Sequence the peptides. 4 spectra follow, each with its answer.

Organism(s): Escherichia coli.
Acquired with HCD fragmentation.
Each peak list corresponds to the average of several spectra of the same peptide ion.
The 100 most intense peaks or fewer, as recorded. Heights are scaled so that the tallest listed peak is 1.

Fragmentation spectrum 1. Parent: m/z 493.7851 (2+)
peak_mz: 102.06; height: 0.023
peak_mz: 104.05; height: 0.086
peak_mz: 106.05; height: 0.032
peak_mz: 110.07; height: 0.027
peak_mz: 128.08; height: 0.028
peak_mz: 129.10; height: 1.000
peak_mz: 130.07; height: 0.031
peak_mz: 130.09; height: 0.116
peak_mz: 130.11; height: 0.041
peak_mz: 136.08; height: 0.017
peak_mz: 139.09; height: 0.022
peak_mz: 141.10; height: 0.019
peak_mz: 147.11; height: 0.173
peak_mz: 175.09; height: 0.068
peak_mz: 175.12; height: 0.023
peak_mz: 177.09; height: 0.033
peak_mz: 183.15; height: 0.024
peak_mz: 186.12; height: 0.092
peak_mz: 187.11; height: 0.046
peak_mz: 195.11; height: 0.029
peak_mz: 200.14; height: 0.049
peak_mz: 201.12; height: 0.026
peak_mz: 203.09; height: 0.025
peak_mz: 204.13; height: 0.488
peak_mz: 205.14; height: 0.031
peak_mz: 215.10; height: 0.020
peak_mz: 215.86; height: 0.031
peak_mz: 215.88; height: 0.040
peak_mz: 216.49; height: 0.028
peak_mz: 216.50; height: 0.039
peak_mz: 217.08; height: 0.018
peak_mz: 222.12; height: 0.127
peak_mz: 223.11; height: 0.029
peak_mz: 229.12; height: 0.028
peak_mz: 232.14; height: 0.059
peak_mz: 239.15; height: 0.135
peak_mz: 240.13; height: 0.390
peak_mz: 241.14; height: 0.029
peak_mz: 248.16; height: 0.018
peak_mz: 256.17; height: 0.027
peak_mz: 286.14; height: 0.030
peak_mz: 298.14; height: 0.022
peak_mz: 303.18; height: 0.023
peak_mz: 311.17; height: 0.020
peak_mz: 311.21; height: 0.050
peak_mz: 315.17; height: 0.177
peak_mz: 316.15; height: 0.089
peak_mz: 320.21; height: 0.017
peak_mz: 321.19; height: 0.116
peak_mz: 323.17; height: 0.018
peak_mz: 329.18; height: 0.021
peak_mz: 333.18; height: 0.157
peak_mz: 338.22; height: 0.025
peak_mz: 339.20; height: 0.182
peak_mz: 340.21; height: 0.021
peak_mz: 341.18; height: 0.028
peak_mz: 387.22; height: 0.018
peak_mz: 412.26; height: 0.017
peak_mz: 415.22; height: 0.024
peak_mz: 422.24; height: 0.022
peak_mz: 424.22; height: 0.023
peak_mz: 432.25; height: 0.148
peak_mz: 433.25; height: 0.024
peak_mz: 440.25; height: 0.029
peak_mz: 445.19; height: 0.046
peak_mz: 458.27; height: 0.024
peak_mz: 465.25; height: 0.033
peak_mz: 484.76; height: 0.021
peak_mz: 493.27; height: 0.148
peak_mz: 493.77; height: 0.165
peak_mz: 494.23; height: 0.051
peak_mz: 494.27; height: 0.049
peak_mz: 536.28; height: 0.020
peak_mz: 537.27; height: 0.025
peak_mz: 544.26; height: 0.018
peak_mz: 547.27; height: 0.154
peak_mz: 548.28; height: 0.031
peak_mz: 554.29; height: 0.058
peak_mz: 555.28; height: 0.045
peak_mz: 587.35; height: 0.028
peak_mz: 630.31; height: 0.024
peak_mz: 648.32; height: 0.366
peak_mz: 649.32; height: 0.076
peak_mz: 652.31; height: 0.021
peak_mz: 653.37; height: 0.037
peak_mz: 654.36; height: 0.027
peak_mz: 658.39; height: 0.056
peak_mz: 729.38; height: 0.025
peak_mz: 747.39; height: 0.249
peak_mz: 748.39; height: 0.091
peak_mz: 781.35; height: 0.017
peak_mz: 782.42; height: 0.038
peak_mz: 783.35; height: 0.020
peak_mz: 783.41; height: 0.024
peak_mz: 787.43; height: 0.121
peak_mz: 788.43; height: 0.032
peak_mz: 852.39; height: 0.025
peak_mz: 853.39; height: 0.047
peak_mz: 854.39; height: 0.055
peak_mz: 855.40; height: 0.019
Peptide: AKEAGVNAVK
Est. probability: 90%
Competing matches: nothing close
Modifications: none
Order taken from the database: G5-V9
Marked peaks: 129.10 [y1-H2O], 147.11 [y1], 787.43 [y8], 130.09 [y1-NH3], 658.39 [y7], 200.14 [b2], 130.11 [y1-H2O 13C], 788.43 [y8 13C], 587.35 [y6], 458.27 [y9^2], 102.06 [imm E], 329.18 [b3], 311.17 [b3-H2O]

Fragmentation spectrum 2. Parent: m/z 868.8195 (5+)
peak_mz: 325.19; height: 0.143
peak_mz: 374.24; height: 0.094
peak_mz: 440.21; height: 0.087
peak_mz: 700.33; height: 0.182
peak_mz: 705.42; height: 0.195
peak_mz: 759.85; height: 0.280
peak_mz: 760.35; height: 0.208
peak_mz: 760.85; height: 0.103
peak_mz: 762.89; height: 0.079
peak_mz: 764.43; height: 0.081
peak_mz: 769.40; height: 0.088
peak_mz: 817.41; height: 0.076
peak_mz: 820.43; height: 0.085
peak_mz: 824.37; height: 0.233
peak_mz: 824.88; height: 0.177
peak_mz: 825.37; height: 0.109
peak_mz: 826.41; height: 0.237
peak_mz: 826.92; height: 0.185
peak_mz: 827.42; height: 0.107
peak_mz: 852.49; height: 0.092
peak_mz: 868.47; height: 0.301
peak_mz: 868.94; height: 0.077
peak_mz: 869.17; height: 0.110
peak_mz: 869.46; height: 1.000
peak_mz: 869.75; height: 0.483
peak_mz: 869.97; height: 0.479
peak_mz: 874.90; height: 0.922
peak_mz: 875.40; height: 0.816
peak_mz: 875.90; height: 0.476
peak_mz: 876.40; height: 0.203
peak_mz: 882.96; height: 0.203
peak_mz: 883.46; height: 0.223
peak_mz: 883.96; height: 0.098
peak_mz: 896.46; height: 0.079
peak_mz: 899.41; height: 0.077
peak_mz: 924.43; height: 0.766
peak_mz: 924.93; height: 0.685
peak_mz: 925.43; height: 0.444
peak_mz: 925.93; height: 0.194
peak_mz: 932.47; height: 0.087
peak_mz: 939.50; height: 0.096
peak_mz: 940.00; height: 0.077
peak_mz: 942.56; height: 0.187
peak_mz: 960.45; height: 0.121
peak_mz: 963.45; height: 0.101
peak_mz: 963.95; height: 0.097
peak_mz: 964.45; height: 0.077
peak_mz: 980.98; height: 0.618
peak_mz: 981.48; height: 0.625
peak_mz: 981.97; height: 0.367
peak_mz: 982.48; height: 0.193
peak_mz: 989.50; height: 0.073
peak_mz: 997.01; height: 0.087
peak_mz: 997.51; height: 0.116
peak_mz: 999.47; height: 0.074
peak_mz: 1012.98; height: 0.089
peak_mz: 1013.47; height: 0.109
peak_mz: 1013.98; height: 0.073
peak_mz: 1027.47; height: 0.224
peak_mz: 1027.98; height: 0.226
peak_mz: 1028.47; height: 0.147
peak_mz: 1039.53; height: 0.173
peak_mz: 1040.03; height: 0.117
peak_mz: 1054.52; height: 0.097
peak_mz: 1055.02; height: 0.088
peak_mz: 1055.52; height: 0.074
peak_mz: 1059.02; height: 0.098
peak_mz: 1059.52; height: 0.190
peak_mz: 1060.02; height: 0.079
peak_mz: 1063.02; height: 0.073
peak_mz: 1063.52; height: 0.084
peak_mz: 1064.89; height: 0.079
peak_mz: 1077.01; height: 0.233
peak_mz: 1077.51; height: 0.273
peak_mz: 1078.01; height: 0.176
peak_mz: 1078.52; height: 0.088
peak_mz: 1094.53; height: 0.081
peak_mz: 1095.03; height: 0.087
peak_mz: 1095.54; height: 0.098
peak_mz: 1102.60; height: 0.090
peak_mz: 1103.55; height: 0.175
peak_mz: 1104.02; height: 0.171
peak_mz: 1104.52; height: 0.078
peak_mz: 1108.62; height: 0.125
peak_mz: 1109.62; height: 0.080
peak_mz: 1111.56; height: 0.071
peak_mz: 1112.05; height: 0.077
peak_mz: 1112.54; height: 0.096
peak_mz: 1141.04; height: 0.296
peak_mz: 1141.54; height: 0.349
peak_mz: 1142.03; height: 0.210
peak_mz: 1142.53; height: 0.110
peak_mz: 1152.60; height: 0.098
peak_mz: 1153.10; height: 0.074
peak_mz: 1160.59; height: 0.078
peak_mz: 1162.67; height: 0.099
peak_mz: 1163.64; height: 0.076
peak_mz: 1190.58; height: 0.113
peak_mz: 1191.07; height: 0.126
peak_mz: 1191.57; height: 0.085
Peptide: AGVPVQDMEMWQFHPTGIAGAGVLVTEGC[Carbamidomethyl]RGEGGYLLN[Deamidated]KHG
Est. probability: 90%
Competing matches: nothing close
Modifications: carbamidomethylation on C29 and deamidation on N38
Protein: Succinate dehydrogenase flavoprotein subunit (sdhA, P0AC41)
Order taken from the database: A1-P4, V5-I18, A19-G20, G28-G41
Marked peaks: 874.90 [y16^2], 875.40 [y16^2 13C], 924.43 [y17^2], 924.93 [y17^2 13C], 981.48 [y18^2 13C], 980.98 [y18^2], 875.90 [y16^2 13C2], 925.43 [y17^2 13C2], 981.97 [y18^2 13C2], 1141.54 [b22^2 13C], 1141.04 [b22^2], 759.85 [y14^2], 1077.51 [b20^2 13C], 824.37 [y15^2], 1077.01 [b20^2], 1142.03 [b22^2 13C2], 760.35 [y14^2 13C], 876.40 [y16^2 13C3], 925.93 [y17^2 13C3], 982.48 [y18^2 13C3], 1059.52 [y20^2 13C], 824.88 [y15^2 13C], 1078.01 [b20^2 13C2], 1103.55 [b21-H2O^2], 1104.02 [b21-NH3^2], 325.19 [b4], 1191.07 [b23^2 13C], 1190.58 [b23^2], 1142.53 [b22^2 13C3], 1013.47 [b18^2 13C], 825.37 [y15^2 13C2], 760.85 [y14^2 13C2], 1059.02 [y20^2], 1095.54 [y21^2 13C2], 1112.54 [b21^2], 1012.98 [b18^2], 1078.52 [b20^2 13C3], 440.21 [int PVQD], 1095.03 [y21^2 13C], 1191.57 [b23^2 13C2], 1094.53 [y21^2], 1060.02 [y20^2 13C2], 1104.52 [b21-NH3^2 13C], 1013.98 [b18^2 13C2]

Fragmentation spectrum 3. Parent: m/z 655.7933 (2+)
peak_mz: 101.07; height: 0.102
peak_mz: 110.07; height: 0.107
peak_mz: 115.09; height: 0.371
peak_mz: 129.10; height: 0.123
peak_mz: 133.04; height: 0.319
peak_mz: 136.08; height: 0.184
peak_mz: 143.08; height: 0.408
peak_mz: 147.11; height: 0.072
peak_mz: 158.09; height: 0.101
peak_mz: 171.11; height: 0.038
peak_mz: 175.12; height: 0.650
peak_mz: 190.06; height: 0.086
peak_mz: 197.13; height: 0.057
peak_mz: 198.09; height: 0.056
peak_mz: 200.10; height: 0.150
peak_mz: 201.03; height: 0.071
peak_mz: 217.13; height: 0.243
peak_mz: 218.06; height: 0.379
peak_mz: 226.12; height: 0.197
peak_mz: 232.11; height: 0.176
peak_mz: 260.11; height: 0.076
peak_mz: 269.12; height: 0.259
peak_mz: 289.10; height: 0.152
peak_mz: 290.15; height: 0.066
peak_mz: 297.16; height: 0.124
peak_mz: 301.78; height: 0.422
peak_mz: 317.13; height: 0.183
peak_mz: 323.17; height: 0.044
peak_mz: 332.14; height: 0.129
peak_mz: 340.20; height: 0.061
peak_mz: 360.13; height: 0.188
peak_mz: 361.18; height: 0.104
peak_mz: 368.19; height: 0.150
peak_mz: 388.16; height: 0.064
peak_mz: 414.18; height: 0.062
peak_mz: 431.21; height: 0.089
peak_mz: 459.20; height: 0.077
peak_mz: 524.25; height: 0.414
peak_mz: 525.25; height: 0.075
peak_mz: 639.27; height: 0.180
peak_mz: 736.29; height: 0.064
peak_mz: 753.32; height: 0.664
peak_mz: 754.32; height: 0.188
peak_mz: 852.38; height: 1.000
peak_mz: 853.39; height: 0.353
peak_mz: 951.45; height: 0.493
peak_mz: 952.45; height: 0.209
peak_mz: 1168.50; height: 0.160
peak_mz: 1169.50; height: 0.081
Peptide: AAGC[Carbamidomethyl]VVNDYADR
Est. probability: 99%
Competing matches: nothing close
Modifications: carbamidomethylation on C4
Protein: 4-hydroxybenzoate octaprenyltransferase (ubiA, P0AGK1)
Order taken from the database: none
Marked peaks: 852.38 [y7], 753.32 [y6], 175.12 [y1], 951.45 [y8], 524.25 [y4], 143.08 [b2], 218.06 [int GC[Carbamidomethyl]], 115.09 [a2], 853.39 [y7 13C], 133.04 [imm C(cam)], 952.45 [y8 13C], 754.32 [y6 13C], 360.13 [b4], 136.08 [imm Y], 317.13 [int GC[Carbamidomethyl]V], 639.27 [y5], 232.11 [int C[Carbamidomethyl]V-CO], 1168.50 [y10], 289.10 [int AGC[Carbamidomethyl]], 200.10 [b3], 332.14 [a4], 361.18 [y3], 158.09 [y1-NH3], 431.21 [a5], 190.06 [int GC[Carbamidomethyl]-CO], 1169.50 [y10 13C], 459.20 [b5], 260.11 [int C[Carbamidomethyl]V], 525.25 [y4 13C], 290.15 [y2], 736.29 [y6-NH3], 388.16 [int AGC[Carbamidomethyl]V]

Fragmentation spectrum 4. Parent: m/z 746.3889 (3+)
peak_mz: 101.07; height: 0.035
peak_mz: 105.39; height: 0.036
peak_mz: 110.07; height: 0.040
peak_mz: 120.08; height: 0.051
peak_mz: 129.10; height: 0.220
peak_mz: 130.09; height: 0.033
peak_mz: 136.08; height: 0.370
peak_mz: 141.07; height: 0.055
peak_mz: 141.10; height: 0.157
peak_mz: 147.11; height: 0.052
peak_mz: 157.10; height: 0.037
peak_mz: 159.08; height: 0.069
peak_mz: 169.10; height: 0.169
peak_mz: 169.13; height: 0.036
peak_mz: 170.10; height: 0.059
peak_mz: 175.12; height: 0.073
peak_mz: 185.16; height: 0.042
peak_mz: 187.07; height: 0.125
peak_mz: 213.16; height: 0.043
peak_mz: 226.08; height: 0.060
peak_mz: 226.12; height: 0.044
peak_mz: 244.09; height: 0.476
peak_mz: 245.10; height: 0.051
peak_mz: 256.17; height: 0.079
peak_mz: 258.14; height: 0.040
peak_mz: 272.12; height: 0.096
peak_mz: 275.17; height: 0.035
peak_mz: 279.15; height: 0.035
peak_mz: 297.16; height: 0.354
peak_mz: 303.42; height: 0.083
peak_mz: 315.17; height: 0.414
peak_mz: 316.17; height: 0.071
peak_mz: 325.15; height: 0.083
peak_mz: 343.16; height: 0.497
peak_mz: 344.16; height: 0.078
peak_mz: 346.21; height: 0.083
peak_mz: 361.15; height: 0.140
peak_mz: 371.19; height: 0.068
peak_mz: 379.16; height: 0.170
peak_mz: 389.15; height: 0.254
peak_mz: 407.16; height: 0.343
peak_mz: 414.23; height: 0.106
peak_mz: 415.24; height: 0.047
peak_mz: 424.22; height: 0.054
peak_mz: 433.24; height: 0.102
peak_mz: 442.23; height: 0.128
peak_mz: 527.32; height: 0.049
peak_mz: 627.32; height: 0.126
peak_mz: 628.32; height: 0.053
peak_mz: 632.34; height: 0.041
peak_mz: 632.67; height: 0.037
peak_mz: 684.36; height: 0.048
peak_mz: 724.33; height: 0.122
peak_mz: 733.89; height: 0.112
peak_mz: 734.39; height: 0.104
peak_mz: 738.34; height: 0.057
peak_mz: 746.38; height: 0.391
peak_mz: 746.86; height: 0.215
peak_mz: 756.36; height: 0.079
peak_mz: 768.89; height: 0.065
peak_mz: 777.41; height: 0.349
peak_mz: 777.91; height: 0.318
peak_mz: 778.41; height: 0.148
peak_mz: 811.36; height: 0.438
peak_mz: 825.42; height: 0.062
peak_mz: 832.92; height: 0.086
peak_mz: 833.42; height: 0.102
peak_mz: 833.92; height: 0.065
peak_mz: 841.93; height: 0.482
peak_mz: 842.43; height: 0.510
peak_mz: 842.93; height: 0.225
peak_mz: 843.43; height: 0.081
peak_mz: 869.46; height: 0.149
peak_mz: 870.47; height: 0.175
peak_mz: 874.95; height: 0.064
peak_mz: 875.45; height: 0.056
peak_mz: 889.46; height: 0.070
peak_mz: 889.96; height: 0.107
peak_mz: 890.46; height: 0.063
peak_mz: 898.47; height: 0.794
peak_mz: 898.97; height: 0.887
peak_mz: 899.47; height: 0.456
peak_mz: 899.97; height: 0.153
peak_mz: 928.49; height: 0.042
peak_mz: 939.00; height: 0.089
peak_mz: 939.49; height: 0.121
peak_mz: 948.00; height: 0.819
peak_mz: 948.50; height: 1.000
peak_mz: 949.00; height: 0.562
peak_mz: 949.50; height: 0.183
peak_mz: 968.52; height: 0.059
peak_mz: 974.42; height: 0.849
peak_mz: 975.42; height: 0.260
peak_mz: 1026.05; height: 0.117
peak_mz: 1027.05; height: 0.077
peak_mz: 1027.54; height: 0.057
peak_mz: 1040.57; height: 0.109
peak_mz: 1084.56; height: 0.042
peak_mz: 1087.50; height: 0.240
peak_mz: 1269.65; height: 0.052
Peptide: ADGVVLESGGRLDVLEGHSAQK
Est. probability: 99%
Competing matches: nothing close
Modifications: none
Order taken from the database: A1-D2, G9-D13, V14-L15, G17-H18
Marked peaks: 948.50 [y18^2 13C], 898.97 [y17^2 13C], 948.00 [y18^2], 898.47 [y17^2], 949.00 [y18^2 13C2], 842.43 [y16^2 13C], 343.16 [b4], 841.93 [y16^2], 244.09 [b3], 899.47 [y17^2 13C2], 315.17 [a4], 746.38 [parent^3], 777.41 [y15^2], 777.91 [y15^2 13C], 842.93 [y16^2 13C2], 129.10 [y1-H2O], 949.50 [y18^2 13C3], 899.97 [y17^2 13C3], 778.41 [y15^2 13C2], 442.23 [b5], 627.32 [y6], 187.07 [b2], 939.49 [y18-NH3^2], 1026.05 [y20^2], 733.89 [y14^2], 889.96 [y17-NH3^2], 414.23 [a5], 734.39 [y14^2 13C], 433.24 [y4], 833.42 [y16-NH3^2], 272.12 [int DGV], 939.00 [y18-H2O^2], 832.92 [y16-H2O^2], 325.15 [b4-H2O], 346.21 [y3], 843.43 [y16^2 13C3], 256.17 [int GVV], 756.36 [y7], 344.16 [b4 13C], 316.17 [a4 13C], 889.46 [y17-H2O^2], 159.08 [a2], 371.19 [int DGVV], 833.92 [y16-NH3^2 13C], 768.89 [y15-NH3^2], 890.46 [y17-NH3^2 13C], 226.08 [b3-H2O], 968.52 [y9], 424.22 [b5-H2O], 628.32 [y6 13C], 147.11 [y1], 1269.65 [b13], 245.10 [b3 13C], 684.36 [b7], 415.24 [y4-H2O], 213.16 [int VL], 185.16 [int VL-CO], 258.14 [y2-NH3], 110.07 [imm H], 157.10 [int GV], 275.17 [y2], 101.07 [imm Q], 130.09 [y1-NH3]